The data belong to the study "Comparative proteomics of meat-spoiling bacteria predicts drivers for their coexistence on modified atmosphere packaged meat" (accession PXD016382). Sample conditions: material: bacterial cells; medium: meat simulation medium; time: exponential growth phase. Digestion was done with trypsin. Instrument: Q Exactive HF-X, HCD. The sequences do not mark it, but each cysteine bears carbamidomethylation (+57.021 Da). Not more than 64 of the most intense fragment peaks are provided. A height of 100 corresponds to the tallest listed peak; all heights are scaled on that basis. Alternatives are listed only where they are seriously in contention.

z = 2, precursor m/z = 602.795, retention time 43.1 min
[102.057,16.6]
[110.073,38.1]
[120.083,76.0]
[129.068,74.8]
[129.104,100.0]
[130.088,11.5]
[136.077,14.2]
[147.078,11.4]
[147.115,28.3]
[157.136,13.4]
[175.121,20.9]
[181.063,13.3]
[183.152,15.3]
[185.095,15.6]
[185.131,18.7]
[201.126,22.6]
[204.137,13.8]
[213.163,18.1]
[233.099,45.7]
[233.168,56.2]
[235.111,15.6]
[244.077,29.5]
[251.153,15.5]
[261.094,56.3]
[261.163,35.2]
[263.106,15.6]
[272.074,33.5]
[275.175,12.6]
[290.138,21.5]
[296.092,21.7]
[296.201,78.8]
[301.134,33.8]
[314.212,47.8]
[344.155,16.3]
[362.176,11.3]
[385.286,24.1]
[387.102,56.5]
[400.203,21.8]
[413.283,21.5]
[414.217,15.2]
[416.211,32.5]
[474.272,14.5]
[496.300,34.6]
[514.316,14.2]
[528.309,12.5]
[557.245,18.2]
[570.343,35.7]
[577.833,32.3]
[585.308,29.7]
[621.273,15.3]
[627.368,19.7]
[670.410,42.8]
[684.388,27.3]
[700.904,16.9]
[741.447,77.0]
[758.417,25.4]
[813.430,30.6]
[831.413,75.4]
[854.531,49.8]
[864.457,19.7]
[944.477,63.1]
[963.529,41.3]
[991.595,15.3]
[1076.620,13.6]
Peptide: EMLPLCADQK (high)
Theoretical neutral mass: 1203.5628 Da; Intensity explained: 20%; Bond coverage: 5 of 9; Source protein: Aldo/keto reductase (RAK27_17300, A0AAW9K0N8); Organism: Carnobacterium maltaromaticum; Observed mass: 1203.575 Da
Explained peaks: [(129.104, "y1-H2O"), (831.413, "y7"), (261.094, "b2"), (233.099, "a2"), (416.211, "y7²⁺"), (147.115, "y1"), (102.057, "a1"), (621.273, "y5"), (275.175, "y2"), (130.088, "y1-NH3")]
Probable co-eluting peptide: FLMENPQVAR (2+), giving y1 175.121, b2 261.163, y5 570.343, y6 684.388, y7 813.430, y8 944.477